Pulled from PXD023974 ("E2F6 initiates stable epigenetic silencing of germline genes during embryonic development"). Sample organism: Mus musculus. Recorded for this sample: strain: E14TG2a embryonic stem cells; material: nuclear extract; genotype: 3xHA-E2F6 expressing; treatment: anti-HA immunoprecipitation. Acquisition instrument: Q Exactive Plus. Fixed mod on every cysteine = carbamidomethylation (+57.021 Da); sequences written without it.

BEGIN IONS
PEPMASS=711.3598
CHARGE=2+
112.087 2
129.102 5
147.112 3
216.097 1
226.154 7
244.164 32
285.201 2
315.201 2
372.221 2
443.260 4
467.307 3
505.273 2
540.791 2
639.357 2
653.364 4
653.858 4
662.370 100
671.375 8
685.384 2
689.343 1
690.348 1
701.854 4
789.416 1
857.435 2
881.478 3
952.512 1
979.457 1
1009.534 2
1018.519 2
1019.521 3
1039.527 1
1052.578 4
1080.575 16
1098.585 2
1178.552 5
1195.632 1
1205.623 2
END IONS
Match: RKLS[+79.9663]GDLEAGAPK
Match confidence: 99%
Formula: C57H101N18O22P
Monoisotopic mass: 1420.7075 Da
Intensity explained: 84%
Cleavages seen: 8 of 12
Protein's organism: Mus musculus
Precursor neutral mass: 1420.705 Da
Order taken from the database: R1-K2, L3-S4, G5-D6, L7-E8
Fragment annotation: 662.370 precursor-H3PO4²⁺, 244.164 y2, 1080.575 b11-H3PO4, 226.154 y2-H2O, 1178.552 b11, 129.102 y1-H2O, 443.260 y5, 467.307 b4-H3PO4, 147.112 y1, 881.478 b8-H3PO4, 372.221 y4, 685.384 y7, 639.357 b6-H3PO4, 857.435 y9, 315.201 y3, 285.201 b2, 1009.534 b10-H3PO4, 540.791 b11-H3PO4²⁺, 505.273 b10-H3PO4²⁺, 112.087 immonium R-NH3, 952.512 b9-H3PO4, 979.457 b8, 1039.527 y11-H3PO4